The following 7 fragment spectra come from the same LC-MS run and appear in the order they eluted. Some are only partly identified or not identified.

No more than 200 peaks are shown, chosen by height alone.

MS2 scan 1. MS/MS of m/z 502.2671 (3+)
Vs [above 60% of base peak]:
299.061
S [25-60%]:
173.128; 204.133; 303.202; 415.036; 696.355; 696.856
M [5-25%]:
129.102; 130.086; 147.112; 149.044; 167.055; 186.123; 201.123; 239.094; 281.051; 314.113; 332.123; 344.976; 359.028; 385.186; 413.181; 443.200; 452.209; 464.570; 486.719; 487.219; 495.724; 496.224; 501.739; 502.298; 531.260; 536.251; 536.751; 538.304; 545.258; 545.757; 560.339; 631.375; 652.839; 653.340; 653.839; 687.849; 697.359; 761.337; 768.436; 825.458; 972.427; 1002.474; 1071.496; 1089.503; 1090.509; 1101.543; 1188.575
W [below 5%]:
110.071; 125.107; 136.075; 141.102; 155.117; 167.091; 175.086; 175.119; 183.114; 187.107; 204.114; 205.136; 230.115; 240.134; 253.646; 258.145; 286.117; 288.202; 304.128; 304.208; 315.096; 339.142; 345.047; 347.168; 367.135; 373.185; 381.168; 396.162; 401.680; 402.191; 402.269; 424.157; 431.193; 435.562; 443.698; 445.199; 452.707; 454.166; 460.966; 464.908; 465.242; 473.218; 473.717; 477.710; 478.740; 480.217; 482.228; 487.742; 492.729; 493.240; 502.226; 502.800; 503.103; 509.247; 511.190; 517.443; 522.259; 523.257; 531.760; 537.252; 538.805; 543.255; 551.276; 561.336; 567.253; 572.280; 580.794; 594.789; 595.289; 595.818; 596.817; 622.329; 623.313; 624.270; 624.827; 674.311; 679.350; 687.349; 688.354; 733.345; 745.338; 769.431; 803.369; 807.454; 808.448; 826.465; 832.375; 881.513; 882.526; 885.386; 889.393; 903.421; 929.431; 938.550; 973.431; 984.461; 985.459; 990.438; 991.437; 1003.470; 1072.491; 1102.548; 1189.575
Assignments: imm. H 110.071, y1-H2O 129.102, y1-NH3 130.086, y1 147.112, a2 173.128, b2-H2O 183.114, y2-H2O 186.123, y2-NH3 187.107, b2 201.123, y2 204.133, y2+i 205.136, internal AGT 230.115, b3-H2O 240.134, b3 258.145, y3 303.202, y3+i 304.208, internal GDH[+57.0215] 367.135, y4 402.269, internal GGDH[+57.0215] 424.157, y13^3 435.562, y14^3 464.570, y14^3+i 464.908, y14^3+2i 465.242, internal GDH[+57.0215]I 480.217, b10-H2O^2 492.729, y10^2 538.304, y10^2+i 538.805, b11-H2O^2 543.255, y6 560.339, y11^2 595.818, b6 624.270, y7 631.375, y13^2 652.839, y13^2+i 653.340, y13^2+2i 653.839, y14-H2O^2 687.349, y14-NH3^2 687.849, y14-NH3^2+i 688.354, y14^2 696.355, y14^2+i 696.856, y14^2+2i 697.359, y8 768.436, y9 881.513, b10-H2O 984.461, b10-H2O+i 985.459, b10 1002.474, b10+i 1003.470
Ranking:
1) LSGGDH[+57.0215]IHAGTVVGK (prob. 45%)
2) LSGGDHIH[+57.0215]AGTVVGK (prob. 30%)
Neutral mass: 1503.779 Da

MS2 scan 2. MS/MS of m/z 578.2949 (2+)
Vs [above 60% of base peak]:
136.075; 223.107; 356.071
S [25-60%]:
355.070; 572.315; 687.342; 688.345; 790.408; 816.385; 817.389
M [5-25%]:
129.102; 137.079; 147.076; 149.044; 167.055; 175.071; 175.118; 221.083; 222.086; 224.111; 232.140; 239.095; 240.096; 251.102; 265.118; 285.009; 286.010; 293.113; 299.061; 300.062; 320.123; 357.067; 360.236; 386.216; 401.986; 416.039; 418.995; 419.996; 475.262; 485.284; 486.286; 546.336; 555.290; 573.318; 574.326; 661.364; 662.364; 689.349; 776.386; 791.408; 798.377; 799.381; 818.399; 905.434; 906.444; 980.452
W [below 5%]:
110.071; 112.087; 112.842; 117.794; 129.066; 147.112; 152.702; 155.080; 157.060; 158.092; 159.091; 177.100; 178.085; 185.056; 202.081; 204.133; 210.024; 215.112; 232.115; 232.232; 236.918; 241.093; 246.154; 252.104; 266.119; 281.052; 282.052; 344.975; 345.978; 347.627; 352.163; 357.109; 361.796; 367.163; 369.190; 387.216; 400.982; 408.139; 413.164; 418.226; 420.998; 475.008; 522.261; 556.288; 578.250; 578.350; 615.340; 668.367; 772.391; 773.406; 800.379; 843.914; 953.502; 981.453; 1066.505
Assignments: imm. H 110.071, y1-H2O 129.102, y1 147.112, b2-NH3 185.056, b2 202.081, y2 204.133, b3-H2O 241.093, y4 418.226, y5 555.290, y6 668.367, y9 953.502
Ranking:
1) SNGDIIHVDGK selected as M+1 (prob. 65%)
Neutral mass: 1154.575 Da (M+1 peak)

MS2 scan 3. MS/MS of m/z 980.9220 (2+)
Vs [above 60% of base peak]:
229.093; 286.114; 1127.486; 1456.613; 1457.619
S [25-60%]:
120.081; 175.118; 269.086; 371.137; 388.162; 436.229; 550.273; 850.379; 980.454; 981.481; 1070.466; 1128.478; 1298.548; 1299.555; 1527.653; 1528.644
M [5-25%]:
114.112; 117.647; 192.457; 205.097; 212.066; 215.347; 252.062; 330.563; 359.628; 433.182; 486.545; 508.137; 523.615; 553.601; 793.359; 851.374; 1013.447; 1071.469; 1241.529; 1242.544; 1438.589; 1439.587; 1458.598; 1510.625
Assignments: imm. F 120.081, y1 175.118, internal GF 205.097, b2-NH3 212.066, b2 229.093, b3-NH3 269.086, b3 286.114, b4 433.182, y4 436.229, y5 550.273, y7 793.359, y8 850.379, y8+i 851.374, y9 1013.447, y10 1070.466, y10+i 1071.469, y11 1127.486, y12 1241.529, y13 1298.548, y13+i 1299.555, y15-NH3 1439.587, y15 1456.613, y15+i 1457.619, y16-NH3 1510.625, y16 1527.653, y16+i 1528.644
Ranking:
1) NNGFAGTGNGGYGNENGGFR selected as M+1 (prob. 99%)
Modifications: none
Matched intensity: 73%
Neutral mass: 1959.829 Da (M+1 peak)

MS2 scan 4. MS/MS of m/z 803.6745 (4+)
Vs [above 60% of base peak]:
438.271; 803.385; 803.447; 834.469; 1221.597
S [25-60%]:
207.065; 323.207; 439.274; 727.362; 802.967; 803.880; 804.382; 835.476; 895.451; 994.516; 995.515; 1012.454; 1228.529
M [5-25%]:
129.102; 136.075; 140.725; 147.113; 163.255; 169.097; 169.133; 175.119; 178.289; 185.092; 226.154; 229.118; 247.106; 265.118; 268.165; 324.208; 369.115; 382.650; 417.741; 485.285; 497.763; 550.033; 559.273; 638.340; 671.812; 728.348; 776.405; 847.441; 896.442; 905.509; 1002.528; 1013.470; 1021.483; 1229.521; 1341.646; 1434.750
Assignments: b3-H2O^2 185.092, y2-H2O 226.154, internal PAV 268.165, y3-H2O 323.207, y3-H2O+i 324.208, y8^2 417.741, y4 438.271, y4+i 439.274, b10^2 497.763, b5 559.273, b7 727.362, y8 834.469, y8+i 835.476, b9 895.451, y9 905.509, b10 994.516, b10+i 995.515, y14 1434.750
Ranking:
1) KEEATPAPAVVETPVKEPETTTAPVAEPPKP selected as M+1 (prob. 90%)
Modifications: none
Matched intensity: 39%
Neutral mass: 3210.669 Da (M+1 peak)

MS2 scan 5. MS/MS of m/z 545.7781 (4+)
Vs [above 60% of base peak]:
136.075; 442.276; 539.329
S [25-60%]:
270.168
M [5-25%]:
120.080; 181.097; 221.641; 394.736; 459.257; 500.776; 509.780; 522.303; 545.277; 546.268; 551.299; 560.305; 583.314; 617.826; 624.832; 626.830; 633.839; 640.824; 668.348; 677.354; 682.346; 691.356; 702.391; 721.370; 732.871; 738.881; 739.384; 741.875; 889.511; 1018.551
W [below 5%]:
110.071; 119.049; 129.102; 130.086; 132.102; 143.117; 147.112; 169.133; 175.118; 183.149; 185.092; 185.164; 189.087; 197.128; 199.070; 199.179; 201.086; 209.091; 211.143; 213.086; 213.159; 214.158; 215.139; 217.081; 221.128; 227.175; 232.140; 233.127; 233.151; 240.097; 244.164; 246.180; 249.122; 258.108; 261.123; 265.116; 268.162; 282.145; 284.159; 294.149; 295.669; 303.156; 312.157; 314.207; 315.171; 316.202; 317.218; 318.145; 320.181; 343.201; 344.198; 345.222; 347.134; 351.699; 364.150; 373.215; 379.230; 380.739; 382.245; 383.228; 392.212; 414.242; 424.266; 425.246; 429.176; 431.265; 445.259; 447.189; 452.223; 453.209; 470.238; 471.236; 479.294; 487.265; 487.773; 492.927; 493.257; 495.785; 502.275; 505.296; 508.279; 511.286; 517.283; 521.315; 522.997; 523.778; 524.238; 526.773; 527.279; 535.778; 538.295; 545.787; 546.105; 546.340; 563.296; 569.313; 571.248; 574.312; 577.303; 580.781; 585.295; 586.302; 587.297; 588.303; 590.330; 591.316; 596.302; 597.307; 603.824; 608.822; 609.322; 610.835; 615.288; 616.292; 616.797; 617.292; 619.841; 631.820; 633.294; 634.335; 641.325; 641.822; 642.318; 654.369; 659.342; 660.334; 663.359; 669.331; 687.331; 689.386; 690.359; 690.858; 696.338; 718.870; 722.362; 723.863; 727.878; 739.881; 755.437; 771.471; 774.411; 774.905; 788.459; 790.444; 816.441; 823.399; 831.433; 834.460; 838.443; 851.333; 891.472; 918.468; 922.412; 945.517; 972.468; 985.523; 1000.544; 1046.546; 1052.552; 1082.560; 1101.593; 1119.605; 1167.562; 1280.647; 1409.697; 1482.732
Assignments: imm. H 110.071, y1-H2O 129.102, y1-NH3 130.086, imm. Y 136.075, y1 147.112, a2 214.158, y2 246.180, b3-NH3 282.145, y3 317.218, b5-H2O 452.223, b5-NH3 453.209, b5 470.238, y17^4 471.236, y13^3 492.927, y13^3+i 493.257, y9^2 526.773, y9^2+i 527.279, b6-H2O 615.288, y11-H2O^2 631.820, b6 633.294, y11^2 640.824, y11^2+i 641.325, y11^2+2i 641.822, y11^2+3i 642.318, y12^2 690.359, y12^2+i 690.858, y13^2 738.881, y13^2+i 739.384, y13^2+2i 739.881, y7 755.437, y14^2 774.411, y10 1167.562, y11 1280.647
Ranking:
1) QIGNGYAPVLDC[+57.0215]HTSHIAVK (prob. 90%)
Modifications: carbamidomethylation on C12
Matched intensity: 18%
Neutral mass: 2179.083 Da

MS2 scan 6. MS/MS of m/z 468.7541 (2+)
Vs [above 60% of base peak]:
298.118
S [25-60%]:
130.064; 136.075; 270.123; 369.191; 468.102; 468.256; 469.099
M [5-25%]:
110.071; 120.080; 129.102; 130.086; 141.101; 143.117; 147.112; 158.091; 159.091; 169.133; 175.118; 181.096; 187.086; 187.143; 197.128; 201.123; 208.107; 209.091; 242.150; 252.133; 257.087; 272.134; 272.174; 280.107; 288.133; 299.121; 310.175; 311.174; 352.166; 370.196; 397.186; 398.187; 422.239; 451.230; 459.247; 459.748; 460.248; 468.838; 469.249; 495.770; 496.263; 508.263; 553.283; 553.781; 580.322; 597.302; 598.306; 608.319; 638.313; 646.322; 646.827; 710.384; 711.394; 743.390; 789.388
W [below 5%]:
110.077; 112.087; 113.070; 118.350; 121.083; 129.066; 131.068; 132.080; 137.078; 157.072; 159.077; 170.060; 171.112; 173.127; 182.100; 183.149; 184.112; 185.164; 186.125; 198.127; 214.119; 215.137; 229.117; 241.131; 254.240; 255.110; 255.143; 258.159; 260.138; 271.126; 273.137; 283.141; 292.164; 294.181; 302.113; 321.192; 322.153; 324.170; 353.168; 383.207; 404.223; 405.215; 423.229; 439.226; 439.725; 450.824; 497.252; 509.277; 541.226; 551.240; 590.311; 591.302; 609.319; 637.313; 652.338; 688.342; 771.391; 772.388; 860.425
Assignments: y1-H2O 129.102, y1-NH3 130.086, imm. Y 136.075, imm. Y+i 137.078, y1 147.112, imm. W 159.091, a2 198.127, b2-H2O 208.107, b2-NH3 209.091, y2-H2O 292.164, y2 310.175, b3-H2O 321.192, y6^2 404.223, b4-H2O 422.239, b4-NH3 423.229, prec-H2O^2 459.247, prec-H2O^2+i 459.748, prec-H2O^2+2i 460.248, y4 597.302, y4+i 598.306, b5-H2O 608.319, b5-H2O+i 609.319, y5 710.384, y5+i 711.394, b6-H2O 771.391, b6-H2O+i 772.388, b6 789.388
Ranking:
1) QPLTWYK selected as M+1 (prob. 99%)
Modifications: none
Matched intensity: 25%
Neutral mass: 935.494 Da (M+1 peak)

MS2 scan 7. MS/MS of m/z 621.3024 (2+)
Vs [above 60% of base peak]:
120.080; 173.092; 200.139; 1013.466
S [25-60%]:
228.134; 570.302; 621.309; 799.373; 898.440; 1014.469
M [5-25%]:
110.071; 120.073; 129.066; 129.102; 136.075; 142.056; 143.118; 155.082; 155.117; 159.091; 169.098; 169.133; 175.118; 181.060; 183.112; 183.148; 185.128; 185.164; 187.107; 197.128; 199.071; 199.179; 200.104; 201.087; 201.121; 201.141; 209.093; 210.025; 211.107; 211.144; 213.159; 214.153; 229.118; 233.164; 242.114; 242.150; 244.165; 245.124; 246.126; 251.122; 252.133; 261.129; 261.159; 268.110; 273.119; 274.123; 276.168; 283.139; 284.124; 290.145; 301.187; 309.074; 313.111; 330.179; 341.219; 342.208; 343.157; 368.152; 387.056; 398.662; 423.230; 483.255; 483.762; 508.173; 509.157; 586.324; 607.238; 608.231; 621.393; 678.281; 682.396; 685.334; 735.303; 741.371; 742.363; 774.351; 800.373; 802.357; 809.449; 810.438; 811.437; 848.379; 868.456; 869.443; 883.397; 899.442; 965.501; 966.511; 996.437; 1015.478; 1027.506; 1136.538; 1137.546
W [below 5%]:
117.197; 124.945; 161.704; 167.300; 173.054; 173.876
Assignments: imm. F 120.080, y1 175.118, a2 200.139, a2+i 201.141, b2-NH3 211.107, b2 228.134, y2 276.168, b3 343.157, y3 423.230, y4 570.302, y5 685.334, y6 799.373, y6+i 800.373, y7 898.440, y7+i 899.442, y8-NH3 996.437, y8 1013.466, y8+i 1014.469, y8+2i 1015.478
Ranking:
1) NLDVNDFFTR selected as M+1 (prob. 99%)
Modifications: none
Matched intensity: 41%
Neutral mass: 1240.590 Da (M+1 peak)

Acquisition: Sample from Arabidopsis thaliana. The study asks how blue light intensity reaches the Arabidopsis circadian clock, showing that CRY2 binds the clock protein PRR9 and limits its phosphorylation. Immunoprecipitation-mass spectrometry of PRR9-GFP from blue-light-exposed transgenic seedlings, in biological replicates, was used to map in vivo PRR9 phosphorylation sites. The sample: genotype: PRR9:PRR9-GFP transgenic; material: seedlings; treatment: blue light 40 µmol m-2 s-1; time: 5 h blue light from ZT0 (ZT5); medium: MS medium with 3% sucrose; extract: GFP-Trap immunoprecipitation of PRR9-GFP, on-bead trypsin digest. Cleaved with trypsin. The fragmentation method was HCD, and the measurements were made on Orbitrap Fusion Lumos.